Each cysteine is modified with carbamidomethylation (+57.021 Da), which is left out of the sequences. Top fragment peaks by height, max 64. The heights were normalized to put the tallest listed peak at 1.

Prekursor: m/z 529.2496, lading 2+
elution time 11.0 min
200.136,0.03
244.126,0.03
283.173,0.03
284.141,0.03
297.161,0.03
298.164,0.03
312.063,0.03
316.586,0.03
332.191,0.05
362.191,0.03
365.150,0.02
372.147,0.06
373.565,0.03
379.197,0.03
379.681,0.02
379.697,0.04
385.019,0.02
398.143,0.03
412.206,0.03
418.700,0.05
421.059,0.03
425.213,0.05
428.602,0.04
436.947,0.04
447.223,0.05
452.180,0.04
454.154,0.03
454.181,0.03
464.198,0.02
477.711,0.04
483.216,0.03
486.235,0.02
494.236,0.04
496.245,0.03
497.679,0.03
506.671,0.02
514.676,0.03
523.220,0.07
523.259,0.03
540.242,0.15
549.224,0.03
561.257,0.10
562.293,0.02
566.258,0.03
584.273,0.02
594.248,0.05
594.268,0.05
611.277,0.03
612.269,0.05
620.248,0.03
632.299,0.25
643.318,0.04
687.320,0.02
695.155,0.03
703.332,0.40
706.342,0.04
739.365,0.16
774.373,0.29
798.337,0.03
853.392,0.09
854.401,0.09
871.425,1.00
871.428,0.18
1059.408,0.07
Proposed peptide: GEPAAANDAKN, very strong
Modifications: none | Molecular formula: C42H68N14O18 | Precursor mass error: +1.0 ppm | Bonds covered: 7 of 10 | Protein match: Sec translocon accessory complex subunit YajC (CCNA_02071, A0A0H3CB17) | Residues: 93-103 | Taxon: Caulobacter vibrioides | Observed mass: 1056.485 Da
Assigned peaks: y3 +AKN at 332.191; y4 +D at 447.223; y5 +N at 561.257; y6 +A at 632.299; y7 +A at 703.332; y8 +A at 774.373; y9 +P at 871.428; b7 at 611.277; y2-NH3 at 244.126; y9-NH3 at 854.401; b7-NH3 at 594.248; int. AAND at 372.147; int. PAAAN at 425.213; int. PAAAND at 540.242

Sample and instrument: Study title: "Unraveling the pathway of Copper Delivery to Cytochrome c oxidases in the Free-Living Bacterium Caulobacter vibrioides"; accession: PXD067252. Species sampled: Caulobacter vibrioides NA1000. Conditions of this sample: strain: NA1000; material: whole cells. The peptides result from digestion with trypsin. Which instrument? timsTOF Pro.